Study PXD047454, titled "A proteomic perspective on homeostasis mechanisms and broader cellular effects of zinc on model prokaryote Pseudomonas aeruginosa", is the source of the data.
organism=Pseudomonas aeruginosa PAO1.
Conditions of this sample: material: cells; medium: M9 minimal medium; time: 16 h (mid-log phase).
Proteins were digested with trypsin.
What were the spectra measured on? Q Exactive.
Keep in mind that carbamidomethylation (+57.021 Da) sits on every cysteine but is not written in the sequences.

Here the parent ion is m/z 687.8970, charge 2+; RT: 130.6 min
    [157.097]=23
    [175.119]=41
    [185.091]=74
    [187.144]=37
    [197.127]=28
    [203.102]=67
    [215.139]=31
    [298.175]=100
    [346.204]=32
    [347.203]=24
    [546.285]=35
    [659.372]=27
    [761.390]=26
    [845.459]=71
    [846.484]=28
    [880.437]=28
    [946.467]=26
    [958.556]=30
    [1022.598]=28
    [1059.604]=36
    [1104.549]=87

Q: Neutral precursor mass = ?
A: In daltons, 1373.779, from (m/z − 1.00728) × 2.

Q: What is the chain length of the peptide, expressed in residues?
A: Residues: 13.

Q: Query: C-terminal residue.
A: Lysine (K)

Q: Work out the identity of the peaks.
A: 185.091 is b2-H2O, 187.144 is internal TL-CO, 197.127 is internal TL-H2O, 203.102 is b2, 215.139 is internal TL, 298.175 is b3-H2O, 346.204 is y3, 546.285 is y5, 659.372 is y6, 845.459 is y8, 958.556 is y9, 1059.604 is y10

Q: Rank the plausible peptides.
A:
1) TTLTLSVIAEAQK [0.99]